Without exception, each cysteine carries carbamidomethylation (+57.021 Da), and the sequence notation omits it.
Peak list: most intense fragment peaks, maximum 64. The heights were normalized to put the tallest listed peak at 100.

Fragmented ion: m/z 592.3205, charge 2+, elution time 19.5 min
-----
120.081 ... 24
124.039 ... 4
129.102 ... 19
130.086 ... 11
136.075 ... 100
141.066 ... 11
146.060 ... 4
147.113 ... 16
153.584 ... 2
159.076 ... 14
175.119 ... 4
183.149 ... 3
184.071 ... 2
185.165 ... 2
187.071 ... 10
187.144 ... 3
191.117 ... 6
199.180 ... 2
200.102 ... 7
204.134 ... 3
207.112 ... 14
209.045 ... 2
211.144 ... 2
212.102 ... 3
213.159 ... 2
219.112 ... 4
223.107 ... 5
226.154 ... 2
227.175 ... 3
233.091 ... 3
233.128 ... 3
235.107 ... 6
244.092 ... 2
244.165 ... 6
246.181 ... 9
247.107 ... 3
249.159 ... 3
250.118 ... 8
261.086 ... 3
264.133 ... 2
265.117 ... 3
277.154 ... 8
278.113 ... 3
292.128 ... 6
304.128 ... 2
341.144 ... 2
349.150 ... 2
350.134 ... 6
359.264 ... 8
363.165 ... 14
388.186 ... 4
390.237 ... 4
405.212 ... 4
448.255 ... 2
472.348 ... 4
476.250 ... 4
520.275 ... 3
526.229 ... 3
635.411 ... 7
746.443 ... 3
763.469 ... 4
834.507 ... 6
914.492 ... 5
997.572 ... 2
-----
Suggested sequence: GEYAQYIIVK (99%)
Formula: C56H86N12O16
Share of listed intensity explained: 68%
Bond coverage: 8 of 9
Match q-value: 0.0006
Protein match: Probable periplasmic serine endoprotease DegP-like (degP, Q1Q2D9)
Taxon: Kuenenia stuttgartiensis
Order taken from the database: G1-E2
Assigned peaks:
-----
120.081 ... 24 (?)
124.039 ... 4 (?)
129.102 ... 19 (y1-H2O)
130.086 ... 11 (y1-NH3)
136.075 ... 100 (Imm-Y)
141.066 ... 11 (?)
146.060 ... 4 (?)
147.113 ... 16 (y1)
153.584 ... 2 (?)
159.076 ... 14 (a2)
175.119 ... 4 (?)
183.149 ... 3 (?)
184.071 ... 2 (?)
185.165 ... 2 (IV-CO internal)
187.071 ... 10 (b2)
187.144 ... 3 (?)
191.117 ... 6 (?)
199.180 ... 2 (II-CO internal)
200.102 ... 7 (AQ internal)
204.134 ... 3 (?)
207.112 ... 14 (YA-CO internal)
209.045 ... 2 (?)
211.144 ... 2 (?)
212.102 ... 3 (?)
213.159 ... 2 (IV internal)
219.112 ... 4 (?)
223.107 ... 5 (?)
226.154 ... 2 (?)
227.175 ... 3 (II internal)
233.091 ... 3 (?)
233.128 ... 3 (?)
235.107 ... 6 (YA internal)
244.092 ... 2 (?)
244.165 ... 6 (?)
246.181 ... 9 (y2)
247.107 ... 3 (?)
249.159 ... 3 (YI-CO internal)
250.118 ... 8 (?)
261.086 ... 3 (?)
264.133 ... 2 (QY-CO internal)
265.117 ... 3 (?)
277.154 ... 8 (YI internal)
278.113 ... 3 (?)
292.128 ... 6 (QY internal)
304.128 ... 2 (?)
341.144 ... 2 (?)
349.150 ... 2 (?)
350.134 ... 6 (b3)
359.264 ... 8 (y3)
363.165 ... 14 (YAQ internal)
388.186 ... 4 (?)
390.237 ... 4 (YII internal)
405.212 ... 4 (QYI internal)
448.255 ... 2 (?)
472.348 ... 4 (y4)
476.250 ... 4 (AQYI internal)
520.275 ... 3 (?)
526.229 ... 3 (YAQY internal)
635.411 ... 7 (y5)
746.443 ... 3 (y6-NH3)
763.469 ... 4 (y6)
834.507 ... 6 (y7)
914.492 ... 5 (?)
997.572 ... 2 (y8)
-----

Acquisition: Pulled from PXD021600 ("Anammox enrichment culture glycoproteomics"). Species in the dataset: Candidatus Kuenenia stuttgartensis and Candidatus Brocadia sapporoensis. Conditions of this sample: material: enrichment culture biomass. For digestion, trypsin was used. Tandem mass spectra were obtained on Q Exactive by means of HCD fragmentation.